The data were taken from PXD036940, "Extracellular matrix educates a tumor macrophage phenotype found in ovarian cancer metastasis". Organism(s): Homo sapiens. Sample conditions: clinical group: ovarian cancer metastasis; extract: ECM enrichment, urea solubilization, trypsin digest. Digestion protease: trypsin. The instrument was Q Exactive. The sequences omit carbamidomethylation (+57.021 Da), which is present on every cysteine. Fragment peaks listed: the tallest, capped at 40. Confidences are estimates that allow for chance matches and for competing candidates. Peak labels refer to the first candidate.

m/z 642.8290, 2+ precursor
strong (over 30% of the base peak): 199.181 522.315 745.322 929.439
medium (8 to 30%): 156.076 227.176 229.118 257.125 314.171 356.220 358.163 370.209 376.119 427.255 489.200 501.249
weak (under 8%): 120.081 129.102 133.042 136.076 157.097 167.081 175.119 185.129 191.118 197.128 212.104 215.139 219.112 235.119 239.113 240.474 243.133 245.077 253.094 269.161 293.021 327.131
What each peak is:
156.076	y1
185.129	internal AL
197.128	internal LT-H2O
199.181	a2
215.139	internal LT
227.176	b2
229.118	internal LD
239.113	y2-H2O
243.133	internal LE
245.077	internal DE
257.125	y2
314.171	internal LEA
356.220	b3
358.163	internal LDE
370.209	y3
376.119	internal DEM
427.255	b4
489.200	internal LDEM
501.249	y4
745.322	y6
929.439	y8
What it could be:
#1 LLEALDEMLTH [99%]
Molecular formula: C56H93N13O19S | Calculated mass: 1283.6431 Da | Mass error: +0.2 ppm | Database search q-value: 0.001 | Protein: EH domain-containing protein 2 (EHD2, Q9NZN4) | Neutral mass: 1283.643 Da | Termini: one end was not made by the enzyme | Residues whose order the peaks leave open: D6-E7